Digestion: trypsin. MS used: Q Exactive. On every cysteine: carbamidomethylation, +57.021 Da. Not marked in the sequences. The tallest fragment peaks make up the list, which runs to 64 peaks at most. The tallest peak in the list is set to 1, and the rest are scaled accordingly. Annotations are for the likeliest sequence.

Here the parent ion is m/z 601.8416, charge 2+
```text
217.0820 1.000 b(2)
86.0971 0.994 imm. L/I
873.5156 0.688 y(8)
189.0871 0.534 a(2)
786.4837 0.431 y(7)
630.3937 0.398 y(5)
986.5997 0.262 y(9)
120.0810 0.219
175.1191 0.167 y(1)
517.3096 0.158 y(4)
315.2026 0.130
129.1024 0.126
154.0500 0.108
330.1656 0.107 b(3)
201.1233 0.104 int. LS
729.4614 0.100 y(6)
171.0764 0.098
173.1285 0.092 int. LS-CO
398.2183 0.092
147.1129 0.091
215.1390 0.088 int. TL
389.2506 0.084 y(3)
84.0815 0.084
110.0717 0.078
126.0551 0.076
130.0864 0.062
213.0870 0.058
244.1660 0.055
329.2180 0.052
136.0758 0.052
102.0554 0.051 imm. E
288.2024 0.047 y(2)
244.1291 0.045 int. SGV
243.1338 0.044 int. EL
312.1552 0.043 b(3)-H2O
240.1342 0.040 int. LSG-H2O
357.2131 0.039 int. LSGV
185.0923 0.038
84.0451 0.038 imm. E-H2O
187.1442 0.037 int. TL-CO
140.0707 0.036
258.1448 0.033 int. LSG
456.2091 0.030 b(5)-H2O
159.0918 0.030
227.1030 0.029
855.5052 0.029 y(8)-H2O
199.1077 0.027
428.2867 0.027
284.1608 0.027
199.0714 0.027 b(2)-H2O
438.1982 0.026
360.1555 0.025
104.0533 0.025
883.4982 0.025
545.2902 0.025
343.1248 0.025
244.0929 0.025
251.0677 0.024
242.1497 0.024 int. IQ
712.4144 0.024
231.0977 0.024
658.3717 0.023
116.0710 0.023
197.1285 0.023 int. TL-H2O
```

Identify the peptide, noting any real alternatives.
  SELSGVIQTLR (99%)

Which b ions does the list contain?
b2 and b3.

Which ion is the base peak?
m/z 217.0820 represents b(2), namely the first 2 residues (SE), charge 1+.

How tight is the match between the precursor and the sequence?
The theoretical value, m/z 601.8406, yields a relative error of +1.7 ppm.